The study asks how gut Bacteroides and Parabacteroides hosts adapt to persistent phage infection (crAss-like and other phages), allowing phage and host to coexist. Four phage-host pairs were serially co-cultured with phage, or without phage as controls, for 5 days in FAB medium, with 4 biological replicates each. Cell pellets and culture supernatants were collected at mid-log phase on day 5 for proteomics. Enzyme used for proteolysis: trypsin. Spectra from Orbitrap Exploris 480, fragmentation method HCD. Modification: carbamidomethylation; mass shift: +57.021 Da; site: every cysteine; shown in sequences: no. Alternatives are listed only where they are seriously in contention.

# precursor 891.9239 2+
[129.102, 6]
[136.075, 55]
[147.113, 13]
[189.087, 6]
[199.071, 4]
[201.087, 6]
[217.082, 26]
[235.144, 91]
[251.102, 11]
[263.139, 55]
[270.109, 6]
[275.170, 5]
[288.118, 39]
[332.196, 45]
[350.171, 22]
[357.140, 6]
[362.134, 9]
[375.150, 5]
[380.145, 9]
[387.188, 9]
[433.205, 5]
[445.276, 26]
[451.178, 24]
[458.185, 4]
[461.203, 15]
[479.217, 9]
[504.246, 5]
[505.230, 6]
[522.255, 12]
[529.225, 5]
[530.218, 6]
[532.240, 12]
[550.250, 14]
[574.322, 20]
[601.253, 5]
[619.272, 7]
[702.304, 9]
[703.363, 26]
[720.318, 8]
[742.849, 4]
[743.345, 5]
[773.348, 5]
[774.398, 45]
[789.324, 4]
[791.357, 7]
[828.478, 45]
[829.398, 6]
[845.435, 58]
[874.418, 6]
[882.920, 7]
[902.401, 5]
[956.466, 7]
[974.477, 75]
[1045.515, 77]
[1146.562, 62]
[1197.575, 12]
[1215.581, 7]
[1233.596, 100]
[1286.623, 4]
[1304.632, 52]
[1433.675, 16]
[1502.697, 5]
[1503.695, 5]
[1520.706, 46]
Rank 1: VYSEASTAEAAEEIGQK [high, 99%]
Molecular formula: C75H119N19O31; Calculated monoisotopic mass: 1781.8319 Da; Matched intensity: 87%; Bond coverage: 15 of 16; Protein's organism: Bacteroides intestinalis; Neutral mass: 1781.833 Da; Residues the ladder does not order: V1-Y2
Peak labels:
m/z 129.10: y1-H2O
m/z 136.08: Y immonium
m/z 147.11: y1
m/z 189.09: int ST
m/z 199.07: int SE-H2O
m/z 201.09: int EA
m/z 217.08: int SE
m/z 235.14: a2
m/z 251.10: int YS
m/z 263.14: b2
m/z 270.11: int SEA-H2O
m/z 275.17: y2
m/z 288.12: int SEA
m/z 332.20: y3
m/z 350.17: b3
m/z 362.13: int YSE-H2O
m/z 375.15: int SEAS
m/z 380.15: int YSE
m/z 445.28: y4
m/z 461.20: b4-H2O
m/z 479.22: b4
m/z 522.26: a5
m/z 532.24: b5-H2O
m/z 550.25: b5
m/z 574.32: y5
m/z 619.27: b6-H2O
m/z 703.36: y6
m/z 720.32: b7-H2O
m/z 774.40: y7
m/z 791.36: b8-H2O
m/z 845.44: y8
m/z 882.92: prec-H2O++
m/z 956.47: y9-H2O
m/z 974.48: y9
m/z 1045.52: y10
m/z 1146.56: y11
m/z 1215.58: y12-H2O
m/z 1233.60: y12
m/z 1286.62: y13-H2O
m/z 1304.63: y13
m/z 1433.68: y14
m/z 1502.70: y15-H2O
m/z 1503.70: y15-H2O isotope
m/z 1520.71: y15